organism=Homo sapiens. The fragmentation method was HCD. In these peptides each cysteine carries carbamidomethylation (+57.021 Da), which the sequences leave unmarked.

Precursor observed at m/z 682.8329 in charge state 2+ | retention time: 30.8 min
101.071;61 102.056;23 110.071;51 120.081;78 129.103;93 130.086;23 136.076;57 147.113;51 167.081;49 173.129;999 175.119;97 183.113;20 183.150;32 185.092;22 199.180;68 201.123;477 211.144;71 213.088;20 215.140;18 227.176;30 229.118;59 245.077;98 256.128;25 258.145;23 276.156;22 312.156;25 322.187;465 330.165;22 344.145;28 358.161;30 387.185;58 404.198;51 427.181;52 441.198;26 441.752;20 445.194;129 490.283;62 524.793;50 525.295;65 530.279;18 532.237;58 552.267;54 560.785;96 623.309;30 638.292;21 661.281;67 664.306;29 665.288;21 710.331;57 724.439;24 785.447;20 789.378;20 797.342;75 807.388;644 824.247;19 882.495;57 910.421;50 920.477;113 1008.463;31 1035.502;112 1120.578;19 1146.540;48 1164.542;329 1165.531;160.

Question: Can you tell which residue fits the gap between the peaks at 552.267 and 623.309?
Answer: A difference of 71.042 is observed; it matches alanine (A), residue mass 71.037.

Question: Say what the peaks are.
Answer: E immonium (102.056) | F immonium (120.081) | y1-18 (129.103) | y1-17 (130.086) | y1 (147.113) | internal PS-18 (167.081) | a2 (173.129) | b2-18 (183.113) | internal LP-28 (183.150) | internal PS (185.092) | b2 (201.123) | internal LP (211.144) | internal VE (229.118) | internal ED (245.077) | internal PSA (256.128) | y2-18 (258.145) | y2 (276.156) | b3-18 (312.156) | b3 (330.165) | internal VED (344.145) | internal EDL (358.161) | y3-18 (387.185) | y7^2 (404.198) | b4-18 (427.181) | b4 (445.194) | internal PSAFE (532.237) | y4 (552.267) | y5 (623.309) | internal PSAFEE (661.281) | y6 (710.331) | y7-18 (789.378) | y7 (807.388) | y8 (920.477) | y9 (1035.502) | y10-18 (1146.540) | y10 (1164.542)

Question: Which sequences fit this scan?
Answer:
* TVEDLPSAFEEK | firm

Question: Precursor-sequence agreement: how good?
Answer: Theoretical m/z 682.8326; mass error +0.4 ppm.

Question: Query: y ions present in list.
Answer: y1, y2, y4, y5, y6, y7, y8, y9 and y10.

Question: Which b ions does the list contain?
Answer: b2, b3 and b4.

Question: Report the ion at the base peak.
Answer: m/z: 173.129 | Ion: a2 | Description: the first 2 residues (TV), charge 1+, minus CO